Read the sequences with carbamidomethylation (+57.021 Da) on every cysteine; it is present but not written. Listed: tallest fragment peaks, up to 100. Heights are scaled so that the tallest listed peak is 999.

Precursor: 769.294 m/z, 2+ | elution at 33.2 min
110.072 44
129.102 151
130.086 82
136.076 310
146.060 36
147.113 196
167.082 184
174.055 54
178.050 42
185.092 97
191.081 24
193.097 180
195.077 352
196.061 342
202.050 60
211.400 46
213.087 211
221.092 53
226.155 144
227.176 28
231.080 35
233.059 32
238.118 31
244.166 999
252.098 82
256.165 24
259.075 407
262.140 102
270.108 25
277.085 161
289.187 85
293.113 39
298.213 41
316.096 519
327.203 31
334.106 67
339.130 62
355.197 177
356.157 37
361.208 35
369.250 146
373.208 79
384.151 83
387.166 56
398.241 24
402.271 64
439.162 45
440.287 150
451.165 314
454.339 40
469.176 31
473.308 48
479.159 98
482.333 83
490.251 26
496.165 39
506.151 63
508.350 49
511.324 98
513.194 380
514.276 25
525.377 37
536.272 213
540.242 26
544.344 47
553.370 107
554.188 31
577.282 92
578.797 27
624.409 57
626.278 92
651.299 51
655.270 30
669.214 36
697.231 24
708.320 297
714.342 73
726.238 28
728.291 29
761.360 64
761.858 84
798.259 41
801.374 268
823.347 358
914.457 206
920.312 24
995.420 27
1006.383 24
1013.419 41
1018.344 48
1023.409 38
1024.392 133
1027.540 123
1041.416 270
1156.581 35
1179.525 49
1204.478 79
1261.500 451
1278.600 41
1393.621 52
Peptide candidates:
#1 EM(ox)GYW(diox)DGDYEPK: probable, 90%
Theoretical neutral mass: 1536.5715 Da
Annotated peaks: 244.166 is y2, 316.096 is b3-H2O, 1261.500 is y10, 259.075 is b2-H2O, 823.347 is y7, 136.076 is Imm-Y, 708.320 is y6, 1041.416 is y8, 536.272 is y4, 213.087 is b2-CH4SO, 147.113 is y1, 193.097 is int(GY-CO), 355.197 is y3-H2O, 277.085 is b2, 129.102 is y1-H2O, 226.155 is y2-H2O, 1024.392 is y8-NH3, 479.159 is b4-H2O, 130.086 is y1-NH3, 373.208 is y3, 1204.478 is y9, 334.106 is b3, 506.151 is int(W(diox)DGD), 221.092 is int(GY), 651.299 is y5, 439.162 is int(GYW(diox)), 293.113 is int(YE), 1023.409 is y8-H2O, 554.188 is int(GYW(diox)D), 270.108 is b3-CH4SO, 697.231 is b5-H2O

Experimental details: The material is from Cupriavidus necator H16. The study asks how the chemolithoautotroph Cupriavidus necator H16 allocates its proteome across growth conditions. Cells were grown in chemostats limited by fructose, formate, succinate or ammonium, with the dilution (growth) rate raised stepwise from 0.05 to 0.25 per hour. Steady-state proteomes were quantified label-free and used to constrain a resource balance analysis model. Sample details: strain: H16 (DSM 428); genome: GCA_000009285.2; material: whole cells; setting: chemostat steady state; medium: minimal medium, ammonium limitation (fructose carbon source); dilution rate: 0.20 per hour. Digestion of the proteins employed trypsin. Tandem mass spectra were obtained on Q Exactive HF by means of HCD fragmentation.